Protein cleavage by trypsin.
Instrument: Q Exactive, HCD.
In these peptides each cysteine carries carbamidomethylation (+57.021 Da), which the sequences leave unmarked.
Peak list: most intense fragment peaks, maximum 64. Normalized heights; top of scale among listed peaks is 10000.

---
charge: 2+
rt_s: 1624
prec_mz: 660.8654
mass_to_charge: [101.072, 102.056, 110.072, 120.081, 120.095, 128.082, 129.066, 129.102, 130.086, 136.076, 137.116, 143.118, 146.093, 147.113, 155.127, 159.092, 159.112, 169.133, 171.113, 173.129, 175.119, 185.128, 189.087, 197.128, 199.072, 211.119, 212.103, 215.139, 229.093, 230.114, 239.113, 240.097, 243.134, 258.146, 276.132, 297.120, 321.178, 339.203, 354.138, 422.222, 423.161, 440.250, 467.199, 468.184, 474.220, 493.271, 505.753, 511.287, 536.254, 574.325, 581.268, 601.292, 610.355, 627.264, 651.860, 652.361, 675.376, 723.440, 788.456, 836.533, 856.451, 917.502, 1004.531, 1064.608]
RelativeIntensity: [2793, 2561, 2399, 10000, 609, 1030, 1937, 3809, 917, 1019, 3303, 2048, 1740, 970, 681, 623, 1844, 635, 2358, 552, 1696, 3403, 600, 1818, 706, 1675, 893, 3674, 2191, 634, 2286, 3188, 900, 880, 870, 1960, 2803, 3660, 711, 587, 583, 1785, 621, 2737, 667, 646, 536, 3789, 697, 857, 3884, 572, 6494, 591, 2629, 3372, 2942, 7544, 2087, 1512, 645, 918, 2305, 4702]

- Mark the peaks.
  101.072 → a1
143.118 → internal VA-CO
171.113 → internal VA
185.128 → y1
229.093 → internal GGN
239.113 → b2-H2O
240.097 → b2-NH3
297.120 → b3-NH3
339.203 → y3
354.138 → b4-NH3
440.250 → y4
467.199 → b5-H2O
468.184 → b5-NH3
493.271 → y5-H2O
511.287 → y5
581.268 → b6-NH3
610.355 → y6
651.860 → precursor-H2O(2+)
652.361 → precursor-NH3(2+)
723.440 → y7
1064.608 → y11

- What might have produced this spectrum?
  QQGGNIIVATPGR[+10.0083] (prob. 99%)